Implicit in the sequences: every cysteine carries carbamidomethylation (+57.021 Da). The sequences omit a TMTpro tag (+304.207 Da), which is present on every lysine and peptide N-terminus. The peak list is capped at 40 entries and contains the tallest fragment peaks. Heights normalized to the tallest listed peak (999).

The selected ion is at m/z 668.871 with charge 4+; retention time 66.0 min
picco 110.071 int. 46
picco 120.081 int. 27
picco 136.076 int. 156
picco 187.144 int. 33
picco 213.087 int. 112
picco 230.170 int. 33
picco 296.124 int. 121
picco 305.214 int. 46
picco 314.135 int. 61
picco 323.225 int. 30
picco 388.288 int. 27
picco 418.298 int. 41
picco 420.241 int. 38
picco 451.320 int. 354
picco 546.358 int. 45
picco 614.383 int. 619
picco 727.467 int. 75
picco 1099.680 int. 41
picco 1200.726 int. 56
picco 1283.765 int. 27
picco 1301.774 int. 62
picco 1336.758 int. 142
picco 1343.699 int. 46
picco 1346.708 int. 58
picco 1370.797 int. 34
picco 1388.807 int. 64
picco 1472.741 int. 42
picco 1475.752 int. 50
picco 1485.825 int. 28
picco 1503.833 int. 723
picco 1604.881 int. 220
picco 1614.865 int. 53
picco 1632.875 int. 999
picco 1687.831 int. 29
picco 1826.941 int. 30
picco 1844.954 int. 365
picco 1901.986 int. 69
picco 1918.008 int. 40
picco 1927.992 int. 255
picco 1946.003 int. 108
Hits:
#1 DLVRPTITTSDEPDTLYK (almost certain)
PTMs: only the fixed ones
Molecular formula: C106[13C]14H196N24[15N]4O39
Matched intensity: 87%
Cleavages seen: 11 of 17
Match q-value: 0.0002
Observed mass: 2671.455 Da
Order taken from the database: L2-I7, P13-D14
Explained peaks:
picco 110.071 int. 46 <unassigned>
picco 120.081 int. 27 <unassigned>
picco 136.076 int. 156 <imm(Y)>
picco 187.144 int. 33 <unassigned>
picco 213.087 int. 112 <PD internal>
picco 230.170 int. 33 <unassigned>
picco 296.124 int. 121 <PDT-H2O internal>
picco 305.214 int. 46 <tag ion>
picco 314.135 int. 61 <PDT internal>
picco 323.225 int. 30 <unassigned>
picco 388.288 int. 27 <unassigned>
picco 418.298 int. 41 <unassigned>
picco 420.241 int. 38 <b1+>
picco 451.320 int. 354 <y1+>
picco 546.358 int. 45 <unassigned>
picco 614.383 int. 619 <y2+>
picco 727.467 int. 75 <y3+>
picco 1099.680 int. 41 <b7+>
picco 1200.726 int. 56 <b8+>
picco 1283.765 int. 27 <b9-H2O+>
picco 1301.774 int. 62 <b9+>
picco 1336.758 int. 142 <unassigned>
picco 1343.699 int. 46 <unassigned>
picco 1346.708 int. 58 <unassigned>
picco 1370.797 int. 34 <b10-H2O+>
picco 1388.807 int. 64 <b10+>
picco 1472.741 int. 42 <y10+>
picco 1475.752 int. 50 <unassigned>
picco 1485.825 int. 28 <b11-H2O+>
picco 1503.833 int. 723 <b11+>
picco 1604.881 int. 220 <a12+>
picco 1614.865 int. 53 <b12-H2O+>
picco 1632.875 int. 999 <b12+>
picco 1687.831 int. 29 <unassigned>
picco 1826.941 int. 30 <b14-H2O+>
picco 1844.954 int. 365 <b14+>
picco 1901.986 int. 69 <unassigned>
picco 1918.008 int. 40 <a15+>
picco 1927.992 int. 255 <b15-H2O+>
picco 1946.003 int. 108 <b15+>

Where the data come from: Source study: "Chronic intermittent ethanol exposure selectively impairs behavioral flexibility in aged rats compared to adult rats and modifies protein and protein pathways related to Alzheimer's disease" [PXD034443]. The origin of the sample is Rattus norvegicus. Sample details: material: hippocampus; time: aged (70 weeks old at start); tmt mix: ethanol gavage and water gavage rats; fraction: 23. The protease here was trypsin. The spectra were recorded on Q Exactive HF.